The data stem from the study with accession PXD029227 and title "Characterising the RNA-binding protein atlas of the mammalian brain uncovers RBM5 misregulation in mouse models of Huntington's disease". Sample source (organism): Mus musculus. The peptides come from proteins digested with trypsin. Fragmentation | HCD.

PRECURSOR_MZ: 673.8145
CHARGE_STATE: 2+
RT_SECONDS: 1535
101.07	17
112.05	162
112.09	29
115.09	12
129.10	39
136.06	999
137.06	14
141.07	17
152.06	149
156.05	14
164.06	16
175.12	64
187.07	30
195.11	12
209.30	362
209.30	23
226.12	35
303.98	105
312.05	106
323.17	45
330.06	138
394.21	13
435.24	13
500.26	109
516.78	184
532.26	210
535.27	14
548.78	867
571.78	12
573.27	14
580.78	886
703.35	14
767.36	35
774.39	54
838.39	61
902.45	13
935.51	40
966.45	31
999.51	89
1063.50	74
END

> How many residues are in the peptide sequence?
12 residues long.

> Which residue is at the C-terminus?
Arginine (R).

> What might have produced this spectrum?
ADPPQAM[Oxidation]NALM[Oxidation]R [almost certain]

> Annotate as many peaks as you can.
y_1 at 175.12 | y_3 at 435.24 | y_6 at 767.36 | y_7 at 838.39 | y_8 at 966.45 | y_9 at 1063.50 | y_9(2+) at 532.26 | y_10(2+) at 580.78 | b_2 at 187.07 | y_6-CH4SO at 703.35 | y_7-CH4SO at 774.39 | y_8-CH4SO at 902.45 | y_9-CH4SO at 999.51 | y_9-CH4SO(2+) at 500.26 | y_10-CH4SO(2+) at 548.78 | int. PPQ at 323.17 | int. PPQA at 394.21 | imm Q at 101.07 | imm R-NH3 at 112.09

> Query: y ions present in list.
y1, y3, y6, y7, y8, y9 and y10.

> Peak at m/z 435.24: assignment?
The ion at m/z 435.24 is y_3, corresponding to the last 3 residues (LMR), charge 1+.